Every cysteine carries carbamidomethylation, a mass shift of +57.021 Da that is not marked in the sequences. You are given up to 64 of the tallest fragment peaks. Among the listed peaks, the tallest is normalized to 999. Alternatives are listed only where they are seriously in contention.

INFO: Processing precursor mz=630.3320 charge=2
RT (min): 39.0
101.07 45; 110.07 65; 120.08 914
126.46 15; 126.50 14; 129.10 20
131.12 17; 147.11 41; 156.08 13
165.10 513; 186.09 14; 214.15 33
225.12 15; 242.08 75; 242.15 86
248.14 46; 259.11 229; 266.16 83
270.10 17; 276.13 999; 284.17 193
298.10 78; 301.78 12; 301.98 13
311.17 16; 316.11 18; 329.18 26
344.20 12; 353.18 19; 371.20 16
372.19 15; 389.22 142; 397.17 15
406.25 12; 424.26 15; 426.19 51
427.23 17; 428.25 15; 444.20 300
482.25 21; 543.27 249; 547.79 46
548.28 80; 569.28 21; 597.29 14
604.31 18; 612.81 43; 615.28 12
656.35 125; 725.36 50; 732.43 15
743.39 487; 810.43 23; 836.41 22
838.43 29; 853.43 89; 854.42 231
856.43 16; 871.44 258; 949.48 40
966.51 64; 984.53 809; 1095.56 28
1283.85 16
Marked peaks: 147.11 [y(1)]; 284.17 [y(2)]; 444.20 [y(3)]; 543.27 [y(4)]; 656.35 [y(5)]; 743.39 [y(6)]; 372.19 [y(6)^2]; 871.44 [y(7)]; 984.53 [y(8)]; 276.13 [b(2)]; 389.22 [b(3)]; 604.31 [b(5)]; 129.10 [y(1)-H2O]; 266.16 [y(2)-H2O]; 426.19 [y(3)-H2O]; 853.43 [y(7)-H2O]; 854.42 [y(7)-NH3]; 966.51 [y(8)-H2O]; 547.79 [y(9)-H2O^2]; 259.11 [b(2)-NH3]; 248.14 [a(2)]; 214.15 [int(QL-CO)]; 242.15 [int(QL)]; 270.10 [int(CH-CO)]; 298.10 [int(CH)]; 311.17 [int(LQS-H2O)]; 329.18 [int(LQS)]; 397.17 [int(VCH)]; 101.07 [Imm-Q]; 110.07 [Imm-H]; 120.08 [Imm-F]
Best candidate: FQLQSIVCHK
Match confidence: 99%
Theoretical neutral mass: 1258.6492 Da
Precursor mass error: +0.2 ppm
Matched intensity: 82%
Bonds covered: 8 of 9
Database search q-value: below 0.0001
Source protein: Ubiquitin carboxyl-terminal hydrolase (SMACR_09023, A0A8S8ZXH7)
Species: Sordaria macrospora
Residues the ladder does not order: F1-Q2

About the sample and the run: Organism(s): Sordaria macrospora. Conditions of this sample: strain: R19027 (wild type); genotype: wild type; genome: PRJNA391581; material: mycelium; time: 7 days; medium: BMM liquid medium; method: trypsin digestion, pH 8. Digestion was done with trypsin.